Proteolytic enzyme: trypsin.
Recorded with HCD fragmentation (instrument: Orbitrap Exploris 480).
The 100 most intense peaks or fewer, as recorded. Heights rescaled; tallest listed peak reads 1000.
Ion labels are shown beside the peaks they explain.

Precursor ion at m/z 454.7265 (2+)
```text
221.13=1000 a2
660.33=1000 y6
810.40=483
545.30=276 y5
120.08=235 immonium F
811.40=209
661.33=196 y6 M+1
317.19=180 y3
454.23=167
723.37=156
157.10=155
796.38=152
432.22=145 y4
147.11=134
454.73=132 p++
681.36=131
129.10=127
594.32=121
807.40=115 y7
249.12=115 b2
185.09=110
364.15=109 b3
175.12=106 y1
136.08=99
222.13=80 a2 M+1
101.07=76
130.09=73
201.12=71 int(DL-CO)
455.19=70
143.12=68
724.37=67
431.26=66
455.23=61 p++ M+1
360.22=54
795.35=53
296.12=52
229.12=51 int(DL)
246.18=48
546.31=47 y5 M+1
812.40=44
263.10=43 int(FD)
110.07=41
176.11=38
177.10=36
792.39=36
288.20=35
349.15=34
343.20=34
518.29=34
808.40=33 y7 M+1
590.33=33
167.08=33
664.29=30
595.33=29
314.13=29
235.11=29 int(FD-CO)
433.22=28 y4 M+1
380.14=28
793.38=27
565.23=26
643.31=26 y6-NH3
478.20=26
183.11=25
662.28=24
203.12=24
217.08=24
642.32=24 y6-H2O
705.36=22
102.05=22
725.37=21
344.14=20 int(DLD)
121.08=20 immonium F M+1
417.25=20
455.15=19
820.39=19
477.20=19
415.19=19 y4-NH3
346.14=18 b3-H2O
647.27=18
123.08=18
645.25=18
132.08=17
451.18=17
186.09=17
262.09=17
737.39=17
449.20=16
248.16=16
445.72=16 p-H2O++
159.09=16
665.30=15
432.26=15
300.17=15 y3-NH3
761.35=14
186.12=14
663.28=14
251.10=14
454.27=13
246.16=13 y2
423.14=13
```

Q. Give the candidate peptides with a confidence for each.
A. TFDLDAAR
ID confidence: very strong

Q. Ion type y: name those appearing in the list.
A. y1, y2, y3, y4, y5, y6 and y7.